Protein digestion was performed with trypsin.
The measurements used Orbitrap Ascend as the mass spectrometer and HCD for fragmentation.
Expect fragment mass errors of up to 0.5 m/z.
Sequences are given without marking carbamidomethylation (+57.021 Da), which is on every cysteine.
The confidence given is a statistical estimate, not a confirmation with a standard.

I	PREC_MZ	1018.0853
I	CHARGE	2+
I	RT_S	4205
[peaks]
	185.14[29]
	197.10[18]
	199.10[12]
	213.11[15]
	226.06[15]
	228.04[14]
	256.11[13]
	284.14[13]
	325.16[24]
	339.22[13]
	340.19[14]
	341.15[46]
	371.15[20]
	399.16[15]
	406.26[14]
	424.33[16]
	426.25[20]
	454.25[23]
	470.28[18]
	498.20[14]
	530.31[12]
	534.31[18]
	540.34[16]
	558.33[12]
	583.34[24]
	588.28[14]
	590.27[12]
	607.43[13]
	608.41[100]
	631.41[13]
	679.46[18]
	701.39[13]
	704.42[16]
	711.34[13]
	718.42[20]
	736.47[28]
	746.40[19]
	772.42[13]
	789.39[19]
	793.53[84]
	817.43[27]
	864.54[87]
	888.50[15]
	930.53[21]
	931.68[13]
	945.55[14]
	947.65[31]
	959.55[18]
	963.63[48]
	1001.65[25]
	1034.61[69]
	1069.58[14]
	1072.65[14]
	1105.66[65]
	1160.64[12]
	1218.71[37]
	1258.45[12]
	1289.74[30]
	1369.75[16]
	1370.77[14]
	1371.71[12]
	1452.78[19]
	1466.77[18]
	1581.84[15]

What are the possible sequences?
LVQIEYALAAVAGGAPSVGIK[+8.0142]
Conf.: high, 99%

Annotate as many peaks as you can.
[(325.16, "y3+"), (424.33, "y4+"), (608.41, "y6+"), (679.46, "y7+"), (736.47, "y8+"), (793.53, "y9+"), (864.54, "y10+"), (963.63, "y11+"), (1034.61, "y12+"), (1105.66, "y13+"), (1218.71, "y14+"), (1289.74, "y15+"), (1452.78, "y16+"), (1581.84, "y17+"), (213.11, "b2+"), (341.15, "b3+"), (454.25, "b4+"), (583.34, "b5+"), (746.40, "b6+"), (817.43, "b7+"), (930.53, "b8+"), (1001.65, "b9+"), (1072.65, "b10+"), (406.26, "y4-H2O+"), (945.55, "y11-H2O+"), (185.14, "a2+"), (426.25, "a4+"), (789.39, "a7+"), (718.42, "a6+ or y8-H2O+"), (931.68, "b8+ M+1")]